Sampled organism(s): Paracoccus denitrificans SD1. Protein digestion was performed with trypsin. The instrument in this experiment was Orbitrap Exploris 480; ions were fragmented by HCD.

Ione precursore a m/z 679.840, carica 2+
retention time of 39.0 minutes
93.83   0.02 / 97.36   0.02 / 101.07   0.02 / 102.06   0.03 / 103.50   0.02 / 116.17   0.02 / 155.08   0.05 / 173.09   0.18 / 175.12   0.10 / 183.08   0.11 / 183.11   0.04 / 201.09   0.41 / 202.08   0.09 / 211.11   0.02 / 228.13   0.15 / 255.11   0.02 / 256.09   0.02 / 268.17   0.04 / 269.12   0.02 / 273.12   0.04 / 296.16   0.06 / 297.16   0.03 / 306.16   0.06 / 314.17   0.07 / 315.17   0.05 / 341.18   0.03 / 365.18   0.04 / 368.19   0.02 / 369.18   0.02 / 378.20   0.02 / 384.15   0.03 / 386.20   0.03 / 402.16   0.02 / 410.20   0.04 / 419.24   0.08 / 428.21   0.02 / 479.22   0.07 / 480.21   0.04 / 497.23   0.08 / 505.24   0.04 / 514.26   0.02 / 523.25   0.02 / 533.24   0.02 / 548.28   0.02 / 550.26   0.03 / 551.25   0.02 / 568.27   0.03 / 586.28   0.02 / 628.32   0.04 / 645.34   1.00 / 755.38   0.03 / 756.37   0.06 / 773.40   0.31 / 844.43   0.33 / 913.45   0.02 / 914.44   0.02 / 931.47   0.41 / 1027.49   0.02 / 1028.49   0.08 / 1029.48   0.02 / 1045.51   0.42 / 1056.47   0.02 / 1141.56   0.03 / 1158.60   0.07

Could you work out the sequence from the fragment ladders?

The precursor ion (m/z 679.840, charge 2+) has a neutral mass of 1357.665 Da.

y series read C-terminus first; origin at water plus a proton (19.018):
y1 175.12: +156.10 = R
y2 306.16: +131.04 = M
y3 419.24: +113.08 = L/I
y4 548.28: +129.04 = E
y5 645.34: +97.06 = P
y6 773.40: +128.06 = Q
y7 844.43: +71.03 = A
y8 931.47: +87.04 = S
y9 1045.51: +114.04 = N
y10 1158.60: +113.09 = L/I
The last y ion falls 200.07 short of MH+, which corresponds to a gap, perhaps A + E, or C + P

b series (read from the N-terminus; start 1.007, a proton):
b2 201.09: +200.08 = a gap, perhaps A + E
b3 314.17: +113.08 = L/I
b4 428.21: +114.04 = N
b6 586.28: +158.07 = a gap, perhaps A + S, or G + T

So far the sequence reads [gap 200.08]LNSAQPELMR, with masses in place of the unread parts. L = Leu or Ile.

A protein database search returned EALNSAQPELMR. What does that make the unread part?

The gap of 200.08 is EA, calculated 200.080.
The peptide's calculated mass is 1357.666 Da.

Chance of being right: 0.99
Peak annotations: y1 at 175.12 | y2 at 306.16 | y3 at 419.24 | y4 at 548.28 | y5 at 645.34 | y6 at 773.40 | y7 at 844.43 | y8 at 931.47 | y9 at 1045.51 | y9 2+ at 523.25 | y10 at 1158.60 | b2 at 201.09 | b3 at 314.17 | b4 at 428.21 | b6 at 586.28 | y5-NH3 at 628.32 | y6-H2O at 755.38 | y6-NH3 at 756.37 | y6-H2O 2+ at 378.20 | y8-H2O at 913.45 | y8-NH3 at 914.44 | y9-H2O at 1027.49 | y9-NH3 at 1028.49 | y9-H2O 2+ at 514.26 | y10-NH3 at 1141.56 | b2-H2O at 183.08 | b3-H2O at 296.16 | b4-H2O at 410.20 | b5-H2O at 497.23 | b6-H2O at 568.27 | a1 at 102.06 | a2 at 173.09 | int NS at 202.08 | int LN at 228.13 | int NSA-H2O at 255.11 | int NSA at 273.12 | int AQP at 297.16 | int LNS at 315.17 | int ALNS at 386.20 | imm Q at 101.07